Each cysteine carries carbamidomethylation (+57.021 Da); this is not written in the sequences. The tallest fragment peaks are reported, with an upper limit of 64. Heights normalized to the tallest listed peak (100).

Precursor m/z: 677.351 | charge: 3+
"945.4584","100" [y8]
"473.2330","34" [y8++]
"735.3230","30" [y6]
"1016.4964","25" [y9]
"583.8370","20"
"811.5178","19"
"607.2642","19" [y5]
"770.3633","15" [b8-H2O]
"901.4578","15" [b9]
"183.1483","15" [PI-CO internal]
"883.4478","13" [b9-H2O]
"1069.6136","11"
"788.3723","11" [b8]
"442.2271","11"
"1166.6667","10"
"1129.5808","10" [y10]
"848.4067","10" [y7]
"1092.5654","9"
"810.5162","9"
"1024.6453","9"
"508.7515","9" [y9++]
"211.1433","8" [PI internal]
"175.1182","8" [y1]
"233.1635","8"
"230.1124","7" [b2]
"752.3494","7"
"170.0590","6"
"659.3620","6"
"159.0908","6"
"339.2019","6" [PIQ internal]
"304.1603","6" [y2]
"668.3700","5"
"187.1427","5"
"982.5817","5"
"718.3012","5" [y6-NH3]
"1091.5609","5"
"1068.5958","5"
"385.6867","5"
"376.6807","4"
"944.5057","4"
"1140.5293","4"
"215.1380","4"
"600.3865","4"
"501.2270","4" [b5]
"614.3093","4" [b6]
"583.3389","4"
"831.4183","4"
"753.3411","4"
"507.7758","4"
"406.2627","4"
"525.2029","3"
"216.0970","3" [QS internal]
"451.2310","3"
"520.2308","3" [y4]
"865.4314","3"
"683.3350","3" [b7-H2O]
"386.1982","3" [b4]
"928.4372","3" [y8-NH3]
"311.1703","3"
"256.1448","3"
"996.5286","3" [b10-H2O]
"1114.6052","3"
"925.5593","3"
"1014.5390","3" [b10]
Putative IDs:
* TQGVDLSSLLAPIQSSEER, probability 0.99
Modifications: none; Molecular formula: C85H144N24O33; Bonds covered: 14 of 18; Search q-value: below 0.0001; Residues the ladder does not order: T1-Q2, G3-V4, S16-E17

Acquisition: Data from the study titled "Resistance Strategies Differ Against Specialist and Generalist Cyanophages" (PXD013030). Conditions of this sample: organism: Synechococcus; treatment: cyanophage infection. Digest: trypsin. Setup: Q Exactive, HCD.